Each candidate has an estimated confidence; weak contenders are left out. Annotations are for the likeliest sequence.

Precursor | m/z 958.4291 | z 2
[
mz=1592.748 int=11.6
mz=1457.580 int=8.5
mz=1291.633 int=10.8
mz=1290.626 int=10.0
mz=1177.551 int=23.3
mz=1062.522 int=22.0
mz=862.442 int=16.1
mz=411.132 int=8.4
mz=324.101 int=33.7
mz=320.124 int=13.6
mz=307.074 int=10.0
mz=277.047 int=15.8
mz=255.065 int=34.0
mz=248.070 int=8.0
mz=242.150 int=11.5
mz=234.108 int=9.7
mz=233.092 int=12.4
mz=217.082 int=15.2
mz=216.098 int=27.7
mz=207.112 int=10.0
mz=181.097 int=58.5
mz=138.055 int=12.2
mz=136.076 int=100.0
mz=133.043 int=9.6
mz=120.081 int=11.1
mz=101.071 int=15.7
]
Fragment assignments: [(234.108, "y2"), (862.442, "y7"), (1062.522, "y9"), (1177.551, "y10"), (1290.626, "y11"), (1592.748, "y14"), (324.101, "b2"), (411.132, "b3"), (216.098, "y2-H2O"), (217.082, "y2-NH3"), (242.150, "internal QI"), (248.070, "internal C[Carbamidomethyl]S"), (101.071, "Imm-Q"), (133.043, "Imm-C(cam)"), (136.076, "Imm-Y"), (1291.633, "y11 isotope")]
Potential peptides:
- YC[Carbamidomethyl]SSQIDAEMRDILQS | 90%
Modifications: carbamidomethylation on C2
Chemical formula: C78H126N22O30S2
Precursor error: -0.8 ppm
Intensity explained: 64%
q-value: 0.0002
Taxon: Rattus norvegicus
Measured neutral mass: 1914.844 Da
Order taken from the database: Y1-C2, S4-Q5, A8-E9, M10-L14, Q15-S16

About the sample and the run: The sample under study is from Rattus norvegicus. The digest was prepared with trypsin.